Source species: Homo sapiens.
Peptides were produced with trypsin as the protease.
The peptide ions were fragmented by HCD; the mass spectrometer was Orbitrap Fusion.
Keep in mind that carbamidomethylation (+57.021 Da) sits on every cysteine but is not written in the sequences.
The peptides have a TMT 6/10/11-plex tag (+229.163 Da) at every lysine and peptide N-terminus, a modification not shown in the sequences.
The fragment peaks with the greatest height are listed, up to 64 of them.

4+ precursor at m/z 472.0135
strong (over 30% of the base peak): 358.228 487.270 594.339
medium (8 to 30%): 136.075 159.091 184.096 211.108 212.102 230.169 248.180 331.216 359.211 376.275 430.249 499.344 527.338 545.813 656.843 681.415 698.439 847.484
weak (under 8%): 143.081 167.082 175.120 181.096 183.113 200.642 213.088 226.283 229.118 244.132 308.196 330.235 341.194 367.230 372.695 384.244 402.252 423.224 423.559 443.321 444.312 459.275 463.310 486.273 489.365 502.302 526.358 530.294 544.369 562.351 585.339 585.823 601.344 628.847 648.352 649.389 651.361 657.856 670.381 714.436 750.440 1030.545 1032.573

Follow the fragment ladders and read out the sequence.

Precursor at m/z 472.0135 and 4+, hence neutral mass 1884.025 Da.

y series read C-terminus first; origin at water plus a proton (19.018):
y1 376.275: +357.257 = K(+229.16)
y2 562.351: +186.076 = W
y3 649.389: +87.038 = S
y4 750.440: +101.051 = T
y5 847.484: +97.044 = P
What remains between the final y ion and the whole peptide (MH+)? 1037.55 = a gap, left open

b ladder from the N-terminus, baseline proton = 1.007:
b1 359.211: +358.204 = E with the terminal +229.16
b2 430.249: +71.038 = A
b3 487.270: +57.021 = G

From b 487.270, y 847.484 and the neutral mass: 551.29 = a gap, left open

Reading, N- to C-terminus: EAG[551.29 Da]PTSWK (unresolved stretches are given as masses).

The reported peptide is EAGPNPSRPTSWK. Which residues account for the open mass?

551.29: PNPSR, 551.282 by calculation
Whole peptide: calculated 1884.026 Da, measured 1884.025.

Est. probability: 99%
Annotation: 159.091 W immonium | 212.102 int. PN | 230.169 cleaved tag | 331.216 a1 | 341.194 int. PSR | 359.211 b1 | 376.275 y1 | 402.252 a2 | 430.249 b2 | 459.275 a3 | 487.270 b3 | 502.302 y6++ | 545.813 y7++ | 562.351 y2 | 585.339 y8-H2O++ | 585.823 y8-NH3++ | 594.339 y8++ | 649.389 y3 | 651.361 y9++ | 750.440 y4 | 847.484 y5